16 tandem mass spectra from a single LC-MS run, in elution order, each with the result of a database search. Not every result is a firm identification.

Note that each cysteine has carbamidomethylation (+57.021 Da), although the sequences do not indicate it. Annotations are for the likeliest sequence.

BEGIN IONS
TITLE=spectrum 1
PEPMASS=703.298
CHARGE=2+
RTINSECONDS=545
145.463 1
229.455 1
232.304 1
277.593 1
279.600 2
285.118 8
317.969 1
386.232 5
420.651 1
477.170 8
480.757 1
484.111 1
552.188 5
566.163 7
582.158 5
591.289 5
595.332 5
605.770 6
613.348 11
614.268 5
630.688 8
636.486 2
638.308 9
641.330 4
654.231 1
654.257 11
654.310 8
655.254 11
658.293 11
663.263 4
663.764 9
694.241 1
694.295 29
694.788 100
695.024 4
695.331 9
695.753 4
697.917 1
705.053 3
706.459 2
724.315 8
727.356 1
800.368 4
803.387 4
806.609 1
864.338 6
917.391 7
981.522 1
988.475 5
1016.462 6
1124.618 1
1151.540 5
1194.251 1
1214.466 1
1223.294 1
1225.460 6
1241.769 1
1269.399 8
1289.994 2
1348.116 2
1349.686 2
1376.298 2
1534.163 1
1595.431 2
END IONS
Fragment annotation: 477.170 -> y3 +SY[+79.9663]K, 864.338 -> y6 +VCQ, 641.330 -> b5, 1016.462 -> b8 +CQS, 654.310 -> parent-H3PO4(2+), 694.295 -> parent-H2O(2+), 694.788 -> parent-NH3(2+)
Candidates:
  QRQEVCQSY[+79.9663]K (confidence 85%)

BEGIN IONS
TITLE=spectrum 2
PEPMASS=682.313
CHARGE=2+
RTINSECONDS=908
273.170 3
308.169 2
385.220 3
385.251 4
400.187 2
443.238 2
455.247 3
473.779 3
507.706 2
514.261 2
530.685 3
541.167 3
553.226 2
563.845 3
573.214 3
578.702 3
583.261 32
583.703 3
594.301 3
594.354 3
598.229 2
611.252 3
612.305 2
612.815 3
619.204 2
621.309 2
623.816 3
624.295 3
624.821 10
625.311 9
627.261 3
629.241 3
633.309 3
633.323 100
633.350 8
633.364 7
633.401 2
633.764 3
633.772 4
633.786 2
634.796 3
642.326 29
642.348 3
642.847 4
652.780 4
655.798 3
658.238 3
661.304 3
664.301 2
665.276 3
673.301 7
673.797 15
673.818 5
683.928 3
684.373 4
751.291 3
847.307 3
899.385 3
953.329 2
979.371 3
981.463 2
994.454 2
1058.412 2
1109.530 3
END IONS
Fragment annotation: 385.251 -> y3 +LPR, 979.371 -> b8, 981.463 -> y8-NH3, 633.323 -> parent-H3PO4(2+), 673.301 -> parent-H2O(2+), 673.797 -> parent-NH3(2+)
Candidates:
  T[+79.9663]IANTTCHLPR (confidence 40%)
  TIANTT[+79.9663]CHLPR (confidence 15%)
  TIANT[+79.9663]TCHLPR (confidence 5%)
The doubt is over which residue is modified.

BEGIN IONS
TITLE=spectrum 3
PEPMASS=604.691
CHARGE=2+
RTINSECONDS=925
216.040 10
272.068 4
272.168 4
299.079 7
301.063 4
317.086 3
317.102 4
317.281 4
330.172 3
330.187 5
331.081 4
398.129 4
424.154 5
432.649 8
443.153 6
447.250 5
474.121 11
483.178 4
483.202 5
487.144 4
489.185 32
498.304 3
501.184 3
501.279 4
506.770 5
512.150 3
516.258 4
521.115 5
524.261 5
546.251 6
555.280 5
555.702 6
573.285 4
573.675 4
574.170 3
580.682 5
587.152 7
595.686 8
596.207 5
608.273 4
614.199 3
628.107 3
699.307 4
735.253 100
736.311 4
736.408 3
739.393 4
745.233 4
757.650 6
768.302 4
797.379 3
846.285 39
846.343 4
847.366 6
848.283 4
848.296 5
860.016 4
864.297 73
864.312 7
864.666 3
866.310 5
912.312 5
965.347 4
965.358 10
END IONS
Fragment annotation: 489.185 -> y3 +Y[+79.9663]AR, 735.253 -> y5 +MD, 864.297 -> y6 +E, 432.649 -> y6(2+), 965.347 -> y7 +T, 483.178 -> y7(2+), 474.121 -> b3 +Y[+79.9663]TE, 846.285 -> y6-H2O, 587.152 -> b4-H2O, 216.040 -> a1, 317.086 -> a2, 555.702 -> parent-H3PO4(2+), 595.686 -> parent-H2O(2+)
Candidates:
  Y[+79.9663]TEMDY[+79.9663]AR (confidence 90%)
  YT[+79.9663]EMDY[+79.9663]AR (confidence 5%)
The doubt is over which residue is modified.

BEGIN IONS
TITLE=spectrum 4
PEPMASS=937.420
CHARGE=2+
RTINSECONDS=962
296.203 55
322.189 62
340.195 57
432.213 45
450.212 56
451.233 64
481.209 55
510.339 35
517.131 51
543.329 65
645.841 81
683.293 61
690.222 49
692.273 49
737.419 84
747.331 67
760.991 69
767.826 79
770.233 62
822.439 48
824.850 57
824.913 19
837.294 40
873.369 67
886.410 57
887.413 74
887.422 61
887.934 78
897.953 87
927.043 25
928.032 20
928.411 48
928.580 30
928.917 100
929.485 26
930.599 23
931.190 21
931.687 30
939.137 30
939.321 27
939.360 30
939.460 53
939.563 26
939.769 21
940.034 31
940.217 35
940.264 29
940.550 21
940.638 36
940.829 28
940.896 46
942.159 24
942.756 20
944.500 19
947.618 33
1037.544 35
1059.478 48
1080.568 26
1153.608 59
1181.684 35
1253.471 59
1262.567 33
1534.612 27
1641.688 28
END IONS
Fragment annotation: 450.212 -> y4, 837.294 -> y7 +SGY[+79.9663], 1253.471 -> y11, 1534.612 -> y14 +PLA, 767.826 -> y14(2+), 824.850 -> y15(2+) +N, 873.369 -> y16(2+) +P, 340.195 -> b3 +KPN, 822.439 -> b8, 1037.544 -> b10 +NT, 432.213 -> y4-H2O, 322.189 -> b3-H2O, 747.331 -> b14-H2O(2+), 928.411 -> parent-H2O(2+), 928.917 -> parent-NH3(2+), 517.131 -> internal GY[+79.9663]SE
Candidates:
  KPNPLANSNTSGY[+79.9663]SESK (confidence 80%)

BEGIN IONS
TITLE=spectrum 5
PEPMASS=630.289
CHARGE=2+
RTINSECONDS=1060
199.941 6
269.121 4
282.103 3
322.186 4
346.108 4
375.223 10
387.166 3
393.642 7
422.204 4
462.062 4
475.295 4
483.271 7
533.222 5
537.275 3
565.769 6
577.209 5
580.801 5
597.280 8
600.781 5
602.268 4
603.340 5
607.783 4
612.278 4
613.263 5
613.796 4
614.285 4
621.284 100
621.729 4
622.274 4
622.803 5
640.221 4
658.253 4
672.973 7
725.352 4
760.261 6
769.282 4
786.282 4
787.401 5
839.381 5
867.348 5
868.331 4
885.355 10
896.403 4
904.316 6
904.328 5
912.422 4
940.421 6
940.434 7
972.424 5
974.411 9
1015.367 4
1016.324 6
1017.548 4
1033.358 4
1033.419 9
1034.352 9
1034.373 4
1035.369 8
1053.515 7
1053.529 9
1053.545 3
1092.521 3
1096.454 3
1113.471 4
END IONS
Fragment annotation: 375.223 -> y3 +LDK, 603.340 -> y5 +EV, 974.411 -> y7 +Y[+79.9663]Q, 565.769 -> y8(2+) +R, 786.282 -> b5, 393.642 -> b5(2+), 885.355 -> b6 +V, 1113.471 -> b8 +LD, 269.121 -> b2-NH3, 640.221 -> b4-NH3, 867.348 -> b6-H2O, 868.331 -> b6-NH3, 1096.454 -> b8-NH3, 621.284 -> parent-H2O(2+)
Candidates:
  ERY[+79.9663]QEVLDK (confidence 99%)

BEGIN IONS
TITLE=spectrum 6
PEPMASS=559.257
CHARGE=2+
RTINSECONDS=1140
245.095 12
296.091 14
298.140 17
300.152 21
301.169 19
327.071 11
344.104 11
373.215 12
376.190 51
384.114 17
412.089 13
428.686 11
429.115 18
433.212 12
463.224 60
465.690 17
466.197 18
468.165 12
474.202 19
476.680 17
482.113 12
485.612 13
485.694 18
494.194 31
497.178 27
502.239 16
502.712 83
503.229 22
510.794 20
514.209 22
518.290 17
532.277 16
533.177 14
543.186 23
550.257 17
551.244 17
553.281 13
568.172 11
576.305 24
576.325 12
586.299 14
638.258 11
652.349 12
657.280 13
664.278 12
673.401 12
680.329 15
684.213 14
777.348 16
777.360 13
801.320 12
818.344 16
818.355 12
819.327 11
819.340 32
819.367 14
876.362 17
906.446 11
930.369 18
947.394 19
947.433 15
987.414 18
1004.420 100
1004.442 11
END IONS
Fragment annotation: 376.190 -> y3 +SNR, 463.224 -> y4 +S, 576.305 -> y5 +L, 819.340 -> y6 +Y[+79.9663], 947.394 -> y7 +Q, 474.202 -> y7(2+), 1004.420 -> y8 +G, 502.712 -> y8(2+), 801.320 -> y6-H2O, 930.369 -> y7-NH3, 465.690 -> y7-NH3(2+), 494.194 -> y8-NH3(2+), 638.258 -> b5-NH3, 550.257 -> parent-H2O(2+), 429.115 -> internal GQY[+79.9663]
Candidates:
  IGQY[+79.9663]LSSNR (confidence 99%)

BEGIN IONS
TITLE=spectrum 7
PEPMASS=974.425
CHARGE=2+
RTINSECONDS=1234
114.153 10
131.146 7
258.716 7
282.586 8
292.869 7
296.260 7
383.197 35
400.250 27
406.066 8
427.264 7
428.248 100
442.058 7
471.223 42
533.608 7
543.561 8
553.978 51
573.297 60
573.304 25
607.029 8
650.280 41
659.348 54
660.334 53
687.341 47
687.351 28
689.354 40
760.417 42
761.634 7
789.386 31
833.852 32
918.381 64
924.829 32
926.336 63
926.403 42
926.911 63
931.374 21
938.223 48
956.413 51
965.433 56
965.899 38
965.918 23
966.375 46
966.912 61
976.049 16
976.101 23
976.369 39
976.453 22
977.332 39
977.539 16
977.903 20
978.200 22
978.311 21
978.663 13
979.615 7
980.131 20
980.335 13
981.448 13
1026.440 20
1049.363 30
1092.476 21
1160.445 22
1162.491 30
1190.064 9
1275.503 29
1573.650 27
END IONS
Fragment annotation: 573.297 -> y5, 687.341 -> y6 +N, 1160.445 -> y9 +TEY[+79.9663], 428.248 -> b4, 659.348 -> b7 +SSG, 1573.650 -> b14, 965.433 -> parent-H2O(2+), 965.899 -> parent-NH3(2+)
Candidates:
  ISQVSSGETEY[+79.9663]NPTEAR (confidence 65%)
  ISQVSSGET[+79.9663]EYNPTEAR (confidence 15%)
  ISQVS[+79.9663]SGETEYNPTEAR (confidence 5%)
The doubt is over which residue is modified.

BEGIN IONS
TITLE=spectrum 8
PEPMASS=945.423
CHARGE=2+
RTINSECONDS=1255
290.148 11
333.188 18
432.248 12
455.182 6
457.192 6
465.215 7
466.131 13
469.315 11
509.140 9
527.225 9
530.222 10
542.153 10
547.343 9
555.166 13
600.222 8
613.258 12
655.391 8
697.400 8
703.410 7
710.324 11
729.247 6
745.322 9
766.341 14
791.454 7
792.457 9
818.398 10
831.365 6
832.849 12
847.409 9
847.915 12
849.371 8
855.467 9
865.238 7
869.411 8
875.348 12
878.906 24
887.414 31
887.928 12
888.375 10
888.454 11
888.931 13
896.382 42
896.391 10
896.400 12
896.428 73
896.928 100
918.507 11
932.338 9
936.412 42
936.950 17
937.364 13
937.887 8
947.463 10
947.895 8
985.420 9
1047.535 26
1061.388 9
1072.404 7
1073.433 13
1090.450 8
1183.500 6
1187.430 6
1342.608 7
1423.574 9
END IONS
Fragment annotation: 333.188 -> y3 +SAR, 432.248 -> y4 +V, 703.410 -> y7 +SAI, 918.507 -> y9 +QS, 1047.535 -> y10 +E, 818.398 -> y16(2+), 729.247 -> b7, 1187.430 -> b11, 466.131 -> b4-H2O, 530.222 -> b6-H3PO4, 745.322 -> b8-H3PO4, 896.428 -> parent-H3PO4(2+), 936.412 -> parent-H2O(2+), 896.928 -> parent-H3PO4(2+) isotope
Candidates:
  S[+79.9663]SQTSGTNEQSSAIVSAR (confidence 35%)
  SS[+79.9663]QTSGTNEQSSAIVSAR (confidence 25%)
  SSQTS[+79.9663]GTNEQSSAIVSAR (confidence 10%)
  SSQTSGT[+79.9663]NEQSSAIVSAR (confidence 10%)
The doubt is over which residue is modified.

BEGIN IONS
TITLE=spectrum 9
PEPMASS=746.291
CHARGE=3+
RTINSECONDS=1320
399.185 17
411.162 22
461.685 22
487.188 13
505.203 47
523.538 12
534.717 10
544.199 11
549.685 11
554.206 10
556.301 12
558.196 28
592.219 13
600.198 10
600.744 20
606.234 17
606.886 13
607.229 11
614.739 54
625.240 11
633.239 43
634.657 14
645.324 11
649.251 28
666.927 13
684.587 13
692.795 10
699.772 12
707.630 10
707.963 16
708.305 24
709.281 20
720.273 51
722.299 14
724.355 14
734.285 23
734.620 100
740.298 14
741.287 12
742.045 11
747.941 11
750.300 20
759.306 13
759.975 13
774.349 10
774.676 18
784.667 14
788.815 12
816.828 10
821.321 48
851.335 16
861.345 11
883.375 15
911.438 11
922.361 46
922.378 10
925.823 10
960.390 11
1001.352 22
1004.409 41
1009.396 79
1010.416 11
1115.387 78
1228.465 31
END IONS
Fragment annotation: 633.239 -> y5, 720.273 -> y6 +S, 821.321 -> y7 +T, 411.162 -> y7(2+), 922.361 -> y8 +T, 461.685 -> y8(2+), 1009.396 -> y9 +S, 505.203 -> y9(2+), 1001.352 -> b9, 1115.387 -> b10 +N, 558.196 -> b10(2+), 1228.465 -> b11 +I, 614.739 -> b11(2+), 759.306 -> b14(2+) +STT, 911.438 -> y9-H3PO4, 851.335 -> y15-NH3(2+), 549.685 -> b10-NH3(2+), 606.234 -> b11-NH3(2+), 649.251 -> b12-H2O(2+), 699.772 -> b13-H2O(2+), 750.300 -> b14-H2O(2+), 740.298 -> parent-H2O(3+)
Candidates:
  DSTSQHDDDNISTTSGFS[+79.9663]SR (confidence 45%)
  DSTSQHDDDNISTTSGFSS[+79.9663]R (confidence 40%)
The doubt is over which residue is modified.

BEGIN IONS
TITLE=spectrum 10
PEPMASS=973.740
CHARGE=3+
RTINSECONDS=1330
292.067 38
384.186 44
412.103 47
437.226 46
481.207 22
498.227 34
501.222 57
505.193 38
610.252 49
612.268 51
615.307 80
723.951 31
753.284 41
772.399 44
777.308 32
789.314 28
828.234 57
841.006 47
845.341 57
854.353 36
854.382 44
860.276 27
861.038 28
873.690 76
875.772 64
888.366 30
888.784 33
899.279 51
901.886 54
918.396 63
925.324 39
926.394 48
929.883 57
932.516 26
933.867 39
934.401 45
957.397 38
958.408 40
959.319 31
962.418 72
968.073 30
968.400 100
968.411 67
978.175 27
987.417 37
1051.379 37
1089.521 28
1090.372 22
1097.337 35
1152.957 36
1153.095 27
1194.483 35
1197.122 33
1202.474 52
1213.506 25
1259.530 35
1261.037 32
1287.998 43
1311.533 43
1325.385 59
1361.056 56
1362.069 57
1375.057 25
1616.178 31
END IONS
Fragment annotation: 772.399 -> y7, 437.226 -> y8(2+) +T, 1089.521 -> y10 +TD, 1152.957 -> y19(2+), 1202.474 -> y20(2+) +V, 1259.530 -> y21(2+) +N, 873.690 -> y22(3+) +T, 615.307 -> b6, 1213.506 -> b10, 845.341 -> y15-NH3(2+), 958.408 -> y17-H2O(2+), 384.186 -> b4-H2O, 498.227 -> b5-H2O, 968.400 -> b8-H2O, 968.073 -> parent-NH3(3+), 968.411 -> parent-NH3(3+) isotope
Candidates:
  QATTNVY[+79.9663]QVQTGSEY[+79.9663]TDTSNHSSLK (confidence 60%)
  QATTNVY[+79.9663]QVQTGS[+79.9663]EYTDTSNHSSLK (confidence 10%)
  QATTNVYQVQTGS[+79.9663]EY[+79.9663]TDTSNHSSLK (confidence 10%)
The doubt is over which residue is modified.

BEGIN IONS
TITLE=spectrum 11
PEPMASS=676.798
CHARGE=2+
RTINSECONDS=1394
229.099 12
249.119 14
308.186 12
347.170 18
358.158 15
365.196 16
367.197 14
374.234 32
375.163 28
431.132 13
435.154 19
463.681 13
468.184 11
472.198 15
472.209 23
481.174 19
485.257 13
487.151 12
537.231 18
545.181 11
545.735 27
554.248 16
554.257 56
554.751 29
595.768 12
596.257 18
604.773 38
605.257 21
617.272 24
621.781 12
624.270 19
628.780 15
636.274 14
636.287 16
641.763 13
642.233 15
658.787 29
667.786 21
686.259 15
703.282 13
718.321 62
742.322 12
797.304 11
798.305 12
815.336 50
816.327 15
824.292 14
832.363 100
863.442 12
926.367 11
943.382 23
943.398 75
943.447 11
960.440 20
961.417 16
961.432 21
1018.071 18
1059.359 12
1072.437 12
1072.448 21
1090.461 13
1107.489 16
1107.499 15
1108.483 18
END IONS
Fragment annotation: 617.272 -> y4, 718.321 -> y5 +T, 832.363 -> y6 +N, 1107.489 -> y8 +FQ, 554.248 -> y8(2+), 604.773 -> y9(2+) +T, 815.336 -> y6-NH3, 943.398 -> y7-NH3, 472.198 -> y7-NH3(2+), 1090.461 -> y8-NH3, 545.735 -> y8-NH3(2+), 595.768 -> y9-H2O(2+), 596.257 -> y9-NH3(2+), 375.163 -> b4-H2O, 1108.483 -> y8 isotope
Candidates:
  GSTFQNTY[+79.9663]NLK (confidence 99%)

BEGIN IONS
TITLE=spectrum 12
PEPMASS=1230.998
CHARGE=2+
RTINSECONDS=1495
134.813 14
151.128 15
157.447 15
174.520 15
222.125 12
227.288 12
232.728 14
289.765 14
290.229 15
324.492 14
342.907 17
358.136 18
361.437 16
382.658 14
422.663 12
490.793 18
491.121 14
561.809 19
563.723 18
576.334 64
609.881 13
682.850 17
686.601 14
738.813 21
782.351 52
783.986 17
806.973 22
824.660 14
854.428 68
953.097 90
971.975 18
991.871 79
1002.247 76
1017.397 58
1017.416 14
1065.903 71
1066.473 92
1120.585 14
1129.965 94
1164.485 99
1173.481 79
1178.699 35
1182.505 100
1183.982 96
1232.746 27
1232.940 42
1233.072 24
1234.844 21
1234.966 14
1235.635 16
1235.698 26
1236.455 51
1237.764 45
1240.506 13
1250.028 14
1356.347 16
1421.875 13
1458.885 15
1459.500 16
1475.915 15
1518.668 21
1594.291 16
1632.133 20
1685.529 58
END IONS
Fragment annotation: 576.334 -> y5, 1120.585 -> y10, 1129.965 -> y20(2+), 1173.481 -> y21(2+) +S, 1685.529 -> b15, 1164.485 -> y21-H2O(2+)
Candidates:
  DSHS[+79.9663]SEEDEASSQTDLSQTISK (confidence 25%)
  DS[+79.9663]HSSEEDEASSQTDLSQTISK (confidence 15%)
  DSHSS[+79.9663]EEDEASSQTDLSQTISK (confidence 10%)
The doubt is over which residue is modified.

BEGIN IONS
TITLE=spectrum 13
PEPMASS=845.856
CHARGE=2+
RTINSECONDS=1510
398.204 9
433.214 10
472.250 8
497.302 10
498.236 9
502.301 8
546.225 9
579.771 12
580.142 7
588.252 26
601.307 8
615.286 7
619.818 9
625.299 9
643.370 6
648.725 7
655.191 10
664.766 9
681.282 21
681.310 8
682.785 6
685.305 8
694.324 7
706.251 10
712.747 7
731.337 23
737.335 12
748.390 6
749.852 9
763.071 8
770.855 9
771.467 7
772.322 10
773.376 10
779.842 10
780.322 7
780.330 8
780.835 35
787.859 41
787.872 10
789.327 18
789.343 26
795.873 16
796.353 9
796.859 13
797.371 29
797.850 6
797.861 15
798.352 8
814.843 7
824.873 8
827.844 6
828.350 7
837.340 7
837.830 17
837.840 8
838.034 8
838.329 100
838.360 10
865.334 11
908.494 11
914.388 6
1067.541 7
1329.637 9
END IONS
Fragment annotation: 908.494 -> y8, 796.859 -> parent-H3PO4(2+), 837.340 -> parent-NH3(2+), 837.840 -> parent-NH3(2+) isotope
Candidates:
  S[+79.9663]TSSPY[+79.9663]HAGNLLQR (confidence 20%)
  STSS[+79.9663]PY[+79.9663]HAGNLLQR (confidence 15%)
  STS[+79.9663]SPY[+79.9663]HAGNLLQR (confidence 10%)
The doubt is over which residue is modified.

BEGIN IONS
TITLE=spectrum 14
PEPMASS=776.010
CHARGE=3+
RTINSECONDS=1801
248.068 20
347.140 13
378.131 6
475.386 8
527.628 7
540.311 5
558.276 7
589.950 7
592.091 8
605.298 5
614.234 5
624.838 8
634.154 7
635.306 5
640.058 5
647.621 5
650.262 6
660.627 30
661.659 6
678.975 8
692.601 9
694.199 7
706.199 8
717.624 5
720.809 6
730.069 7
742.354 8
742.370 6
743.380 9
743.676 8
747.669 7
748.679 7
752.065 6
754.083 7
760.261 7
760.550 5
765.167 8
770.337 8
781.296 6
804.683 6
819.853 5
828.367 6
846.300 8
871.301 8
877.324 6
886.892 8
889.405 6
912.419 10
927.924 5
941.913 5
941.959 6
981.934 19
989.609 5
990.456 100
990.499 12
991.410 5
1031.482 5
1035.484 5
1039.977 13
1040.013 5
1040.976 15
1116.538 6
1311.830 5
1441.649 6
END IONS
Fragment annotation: 720.809 -> y11(2+), 828.367 -> y13(2+) +TN, 941.913 -> y15(2+) +LN, 990.456 -> y16(2+) +P, 660.627 -> y16(3+), 1039.977 -> y17(2+) +V, 248.068 -> b2 +SC, 347.140 -> b3 +V, 819.853 -> y13-NH3(2+), 981.934 -> y16-NH3(2+), 1031.482 -> y17-NH3(2+), 770.337 -> parent-NH3(3+)
Candidates:
  SCVPLNTNELNSNENIHY[+79.9663]K (confidence 80%)
  SCVPLNTNELNS[+79.9663]NENIHYK (confidence 5%)
The doubt is over which residue is modified.

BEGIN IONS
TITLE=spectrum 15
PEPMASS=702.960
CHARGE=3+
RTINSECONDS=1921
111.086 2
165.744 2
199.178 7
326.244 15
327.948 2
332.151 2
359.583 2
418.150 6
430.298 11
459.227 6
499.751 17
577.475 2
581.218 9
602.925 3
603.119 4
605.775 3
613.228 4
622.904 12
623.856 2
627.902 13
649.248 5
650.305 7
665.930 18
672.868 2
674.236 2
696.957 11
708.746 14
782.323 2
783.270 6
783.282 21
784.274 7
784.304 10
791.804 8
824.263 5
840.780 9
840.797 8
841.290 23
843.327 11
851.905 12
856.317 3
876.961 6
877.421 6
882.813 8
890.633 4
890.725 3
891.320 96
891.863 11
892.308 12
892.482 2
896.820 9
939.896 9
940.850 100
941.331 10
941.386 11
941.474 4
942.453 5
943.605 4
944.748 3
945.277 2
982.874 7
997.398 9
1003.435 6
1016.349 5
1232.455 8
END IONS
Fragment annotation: 418.150 -> y2 +Y[+79.9663]R, 581.218 -> y7(2+), 1232.455 -> y8 +A, 674.236 -> y9(2+) +D, 783.282 -> y11(2+) +MS, 840.797 -> y12(2+) +D, 891.320 -> y13(2+) +T, 940.850 -> y14(2+) +V, 997.398 -> y15(2+) +L, 326.244 -> b3 +LLV, 708.746 -> y10-H2O(2+), 882.813 -> y13-NH3(2+), 199.178 -> a2, 696.957 -> parent-H2O(3+)
Candidates:
  LLVTDMSDAEQY[+79.9663]RSY[+79.9663]R (confidence 75%)
  LLVTDMSDAEQYRS[+79.9663]Y[+79.9663]R (confidence 20%)
The doubt is over which residue is modified.

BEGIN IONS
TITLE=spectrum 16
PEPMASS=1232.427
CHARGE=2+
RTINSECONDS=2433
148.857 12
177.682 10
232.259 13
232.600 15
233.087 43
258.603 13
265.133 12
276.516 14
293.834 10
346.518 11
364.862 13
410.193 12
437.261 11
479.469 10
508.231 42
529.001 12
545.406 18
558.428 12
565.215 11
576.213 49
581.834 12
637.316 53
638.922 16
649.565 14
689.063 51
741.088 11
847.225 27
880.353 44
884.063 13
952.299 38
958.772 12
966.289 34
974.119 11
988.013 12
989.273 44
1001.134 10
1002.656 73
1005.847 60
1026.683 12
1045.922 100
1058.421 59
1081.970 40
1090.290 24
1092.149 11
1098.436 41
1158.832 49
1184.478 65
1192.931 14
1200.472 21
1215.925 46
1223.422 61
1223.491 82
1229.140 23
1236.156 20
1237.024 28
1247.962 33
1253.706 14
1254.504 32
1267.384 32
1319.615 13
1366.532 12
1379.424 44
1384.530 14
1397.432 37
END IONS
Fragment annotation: 637.316 -> y5, 880.353 -> y6 +Y[+79.9663], 1254.504 -> y10, 966.289 -> b7, 1267.384 -> b10 +DEG, 1366.532 -> y11-NH3, 576.213 -> b5-H2O, 1223.422 -> parent-H2O(2+)
Candidates:
  EMFDAEY[+79.9663]DEGESTY[+79.9663]FDDLK (confidence 90%)

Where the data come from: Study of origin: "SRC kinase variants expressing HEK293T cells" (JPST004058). Biological source: Homo sapiens. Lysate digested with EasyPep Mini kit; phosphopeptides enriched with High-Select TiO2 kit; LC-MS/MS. Sample details: strain: HEK293T; material: cell lysate; extract: TiO2 phosphopeptide enrichment. Digest: trypsin.